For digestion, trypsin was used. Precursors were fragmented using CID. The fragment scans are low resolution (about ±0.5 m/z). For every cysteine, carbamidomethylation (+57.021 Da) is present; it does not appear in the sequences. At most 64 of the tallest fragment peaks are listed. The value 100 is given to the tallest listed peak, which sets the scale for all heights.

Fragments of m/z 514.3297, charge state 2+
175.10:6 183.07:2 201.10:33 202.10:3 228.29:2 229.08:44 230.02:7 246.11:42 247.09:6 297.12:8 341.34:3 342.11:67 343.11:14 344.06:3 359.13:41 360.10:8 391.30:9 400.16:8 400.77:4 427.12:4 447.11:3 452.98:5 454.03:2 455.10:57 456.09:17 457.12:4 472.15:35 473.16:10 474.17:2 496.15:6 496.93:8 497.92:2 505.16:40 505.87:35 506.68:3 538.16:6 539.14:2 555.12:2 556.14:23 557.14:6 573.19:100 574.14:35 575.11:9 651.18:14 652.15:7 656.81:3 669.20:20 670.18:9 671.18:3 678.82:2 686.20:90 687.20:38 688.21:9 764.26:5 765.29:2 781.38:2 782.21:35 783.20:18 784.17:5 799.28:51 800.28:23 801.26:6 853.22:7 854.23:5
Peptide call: DLLLTLLAR (near certain)
Modifications: none
Elemental formula: C47H86N12O13
Intensity explained: 85%
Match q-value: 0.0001
Precursor neutral mass: 1026.645 Da
Interpreted peaks: 175.10 = y1+, 201.10 = a2+, 229.08 = b2+, 246.11 = y2+, 342.11 = b3+, 359.13 = y3+, 360.10 = y3+ M+1, 391.30 = y7-H2O++, 400.16 = y7++, 455.10 = b4+, 456.09 = b4+ M+1, 472.15 = y4+, 473.16 = y4+ M+1, 505.16 = precursor-H2O++, 538.16 = b5-H2O+, 539.14 = b5-H2O+ M+1, 555.12 = y5-H2O+, 556.14 = b5+, 557.14 = b5+ M+1, 573.19 = y5+, 574.14 = y5+ M+1, 651.18 = b6-H2O+, 652.15 = b6-H2O+ M+1, 669.20 = b6+, 670.18 = b6+ M+1, 686.20 = y6+, 687.20 = y6+ M+1, 764.26 = b7-H2O+, 765.29 = b7-H2O+ M+1, 781.38 = y7-H2O+, 782.21 = b7+, 783.20 = b7+ M+1, 799.28 = y7+, 800.28 = y7+ M+1, 853.22 = b8+, 854.23 = b8+ M+1